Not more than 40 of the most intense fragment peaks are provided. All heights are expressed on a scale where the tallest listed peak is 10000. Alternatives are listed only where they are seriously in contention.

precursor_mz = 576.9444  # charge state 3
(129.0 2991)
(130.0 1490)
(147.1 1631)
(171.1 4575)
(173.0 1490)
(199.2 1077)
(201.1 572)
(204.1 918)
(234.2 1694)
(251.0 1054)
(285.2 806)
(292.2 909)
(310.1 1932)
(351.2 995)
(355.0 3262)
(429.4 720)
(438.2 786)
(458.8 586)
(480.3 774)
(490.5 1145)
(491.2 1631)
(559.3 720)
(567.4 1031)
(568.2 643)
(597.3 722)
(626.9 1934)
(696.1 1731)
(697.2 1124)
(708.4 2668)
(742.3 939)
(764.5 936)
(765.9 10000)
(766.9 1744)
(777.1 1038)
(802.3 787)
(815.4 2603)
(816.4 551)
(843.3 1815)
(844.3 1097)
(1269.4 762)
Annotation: 147.1: y1 | 234.2: y2 | 438.2: y4 | 567.4: y5 | 626.9: y11^2+ | 708.4: y12^2+ | 765.9: y13^2+ | 815.4: y14^2+ | 199.2: b2 | 129.0: y1-H2O | 171.1: a2
Best match: VVDYNGERTQEGFSK
Confidence: 0.99
Modified residues: none
Formula: C74H113N21O27
Calculated monoisotopic mass: 1727.8115 Da
Share of listed intensity explained: 49%
Backbone bonds with an ion: 8 of 14
Order not shown by the fragments: N5-Q10, G12-F13

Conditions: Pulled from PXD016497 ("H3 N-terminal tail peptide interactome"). The sample under study is from Xenopus laevis. Digested with trypsin. Measured on Orbitrap Fusion (HCD). The fragment scans are low resolution (about ±0.5 m/z).